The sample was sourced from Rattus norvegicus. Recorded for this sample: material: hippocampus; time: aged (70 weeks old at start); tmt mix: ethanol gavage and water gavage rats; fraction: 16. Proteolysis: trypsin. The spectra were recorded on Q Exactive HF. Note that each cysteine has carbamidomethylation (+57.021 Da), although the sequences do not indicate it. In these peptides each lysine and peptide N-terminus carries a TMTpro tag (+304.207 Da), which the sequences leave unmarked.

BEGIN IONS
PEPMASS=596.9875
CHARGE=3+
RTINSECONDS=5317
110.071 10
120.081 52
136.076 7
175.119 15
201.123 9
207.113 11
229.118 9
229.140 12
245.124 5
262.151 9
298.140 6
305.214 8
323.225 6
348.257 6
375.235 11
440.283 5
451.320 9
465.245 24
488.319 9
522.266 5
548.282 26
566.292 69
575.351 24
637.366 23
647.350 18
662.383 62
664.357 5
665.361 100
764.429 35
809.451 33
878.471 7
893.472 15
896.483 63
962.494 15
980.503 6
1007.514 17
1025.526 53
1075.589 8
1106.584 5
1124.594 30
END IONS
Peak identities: 175.119 is y1+ +R | 262.151 is y2+ +S | 375.235 is y3+ +L | 488.319 is y4+ +L | 575.351 is y5+ +S | 662.383 is y6+ +S | 809.451 is y7+ +F | 896.483 is y8+ +S | 1025.526 is y9+ +E | 1124.594 is y10+ +V | 465.245 is b1+ +C | 566.292 is b2+ +T | 665.361 is b3+ +V | 764.429 is b4+ +V | 893.472 is b5+ +E | 980.503 is b6+ +S | 245.124 is y2-NH3+ | 878.471 is y8-H2O+ | 1007.514 is y9-H2O+ | 1106.584 is y10-H2O+ | 548.282 is b2-H2O+ | 647.350 is b3-H2O+ | 962.494 is b6-H2O+ | 637.366 is a3+ | 201.123 is int. TV | 229.118 is int. VE | 120.081 is imm(F) | 305.214 is whole tag
Best candidate: CTVVESFSSLLSR
Assignment confidence: confident, 99%
PTMs: only the fixed ones | Cleavages seen: 12 of 12 | Protein's organism: Rattus norvegicus